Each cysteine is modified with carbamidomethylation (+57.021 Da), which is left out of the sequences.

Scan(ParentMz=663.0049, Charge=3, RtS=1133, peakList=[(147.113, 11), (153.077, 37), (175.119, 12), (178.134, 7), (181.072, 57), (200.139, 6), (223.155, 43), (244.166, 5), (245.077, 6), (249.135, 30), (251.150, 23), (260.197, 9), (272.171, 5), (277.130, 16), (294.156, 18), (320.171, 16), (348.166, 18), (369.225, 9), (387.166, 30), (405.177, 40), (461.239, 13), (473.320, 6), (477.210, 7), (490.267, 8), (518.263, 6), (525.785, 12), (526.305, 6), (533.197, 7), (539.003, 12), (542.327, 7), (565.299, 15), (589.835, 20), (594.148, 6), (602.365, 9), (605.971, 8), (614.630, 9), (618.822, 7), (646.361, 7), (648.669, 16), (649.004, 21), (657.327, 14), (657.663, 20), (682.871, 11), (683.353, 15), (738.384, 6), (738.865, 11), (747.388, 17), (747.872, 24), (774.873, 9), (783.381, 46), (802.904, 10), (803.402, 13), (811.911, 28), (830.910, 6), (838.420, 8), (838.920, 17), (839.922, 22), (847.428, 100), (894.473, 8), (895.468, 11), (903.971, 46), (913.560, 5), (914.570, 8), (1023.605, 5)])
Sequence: [Carbamyl]-HIAEEADRKYEEVARK
Confidence: confident
Molecular formula: C84H135N27O29 | Calculated mass: 1985.9919 Da | Error: +0.5 ppm | Intensity explained: 48% | Cleavages seen: 10 of 15
Matched peaks: 147.11 (y(1)), 153.08 (a(1)), 181.07 (b(1)), 294.16 (b(2)), 405.18 (b(7)^2+), 473.32 (y(4)), 589.84 (y(9)^2+), 602.37 (y(5)), 657.33 (precursor-NH3^3+), 657.66 (precursor-NH3^3+ isotope), 682.87 (y(11)^2+), 738.38 (y(12)-H2O^2+), 747.39 (y(12)^2+), 802.90 (y(13)-H2O^2+), 803.40 (y(13)-NH3^2+), 811.91 (y(13)^2+), 838.42 (y(14)-H2O^2+), 838.92 (y(14)-NH3^2+), 847.43 (y(14)^2+), 894.47 (y(7)), 895.47 (y(15)-NH3^2+), 903.97 (y(15)^2+)

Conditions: The sample is from Homo sapiens. The sample: material: lung tissue; clinical group: adjacent non-tumor lung; method: label-free LC-MS/MS, Q Exactive, basic reversed-phase fractionation; fraction: bRPLC fraction 05. Cleaved with trypsin. How were the ions fragmented? By HCD.